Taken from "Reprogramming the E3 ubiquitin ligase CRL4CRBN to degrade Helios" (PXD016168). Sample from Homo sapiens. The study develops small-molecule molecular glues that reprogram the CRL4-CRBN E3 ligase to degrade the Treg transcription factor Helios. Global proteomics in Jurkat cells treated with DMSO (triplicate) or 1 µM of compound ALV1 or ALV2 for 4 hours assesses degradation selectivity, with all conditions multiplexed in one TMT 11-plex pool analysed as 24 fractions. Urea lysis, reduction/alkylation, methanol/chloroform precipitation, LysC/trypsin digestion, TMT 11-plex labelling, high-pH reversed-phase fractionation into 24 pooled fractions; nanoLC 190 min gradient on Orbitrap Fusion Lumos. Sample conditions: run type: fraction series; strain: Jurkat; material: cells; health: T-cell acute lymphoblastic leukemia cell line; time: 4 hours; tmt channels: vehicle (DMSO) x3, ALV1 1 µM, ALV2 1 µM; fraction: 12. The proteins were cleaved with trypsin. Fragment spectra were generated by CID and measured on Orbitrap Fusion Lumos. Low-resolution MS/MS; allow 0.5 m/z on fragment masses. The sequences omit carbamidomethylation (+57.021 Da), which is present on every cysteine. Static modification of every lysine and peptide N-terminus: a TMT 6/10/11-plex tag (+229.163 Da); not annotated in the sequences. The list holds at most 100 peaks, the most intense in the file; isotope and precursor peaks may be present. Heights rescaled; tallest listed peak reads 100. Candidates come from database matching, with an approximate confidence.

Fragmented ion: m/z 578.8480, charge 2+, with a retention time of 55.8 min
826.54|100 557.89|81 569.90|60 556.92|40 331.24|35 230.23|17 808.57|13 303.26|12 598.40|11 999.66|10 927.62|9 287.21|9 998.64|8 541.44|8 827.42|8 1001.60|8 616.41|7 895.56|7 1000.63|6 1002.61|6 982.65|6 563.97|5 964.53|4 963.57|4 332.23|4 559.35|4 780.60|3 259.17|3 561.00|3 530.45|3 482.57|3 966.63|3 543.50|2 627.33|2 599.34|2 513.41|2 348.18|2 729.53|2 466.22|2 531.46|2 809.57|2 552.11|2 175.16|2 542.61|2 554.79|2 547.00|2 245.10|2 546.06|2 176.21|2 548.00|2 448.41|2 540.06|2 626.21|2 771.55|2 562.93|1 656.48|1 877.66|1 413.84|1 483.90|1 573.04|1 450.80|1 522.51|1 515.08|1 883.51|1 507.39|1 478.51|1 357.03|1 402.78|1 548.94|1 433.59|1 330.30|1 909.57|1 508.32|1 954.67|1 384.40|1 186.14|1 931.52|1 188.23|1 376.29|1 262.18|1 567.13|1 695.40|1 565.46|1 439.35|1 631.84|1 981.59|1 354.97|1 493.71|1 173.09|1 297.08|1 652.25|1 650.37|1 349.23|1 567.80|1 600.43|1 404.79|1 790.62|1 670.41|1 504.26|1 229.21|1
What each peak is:
- y1, 175.16
- y5, 559.35
- y6, 616.41
- y7, 729.53
- y8, 826.54
- b1, 331.24
- b3, 541.44
- b4, 598.40
- b6, 808.57
- b7, 895.56
- b8, 982.65
- b8-H2O, 964.53
- a1, 303.26
- a3, 513.41
- a6, 780.60
- p-H2O^2, 569.90
- b3 M+1, 542.61
- y8 M+1, 827.42
Possible identities:
1. TPLGPLSSR (99%)
Modified residues: only the fixed ones
Calculated mass: 1155.6815 Da
Matched intensity: 49%
Bond coverage: 7 of 8
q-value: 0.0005
Protein match: Forkhead box protein K2 (FOXK2, Q01167)
Organism: Homo sapiens
Residues the ladder does not order: P5-L6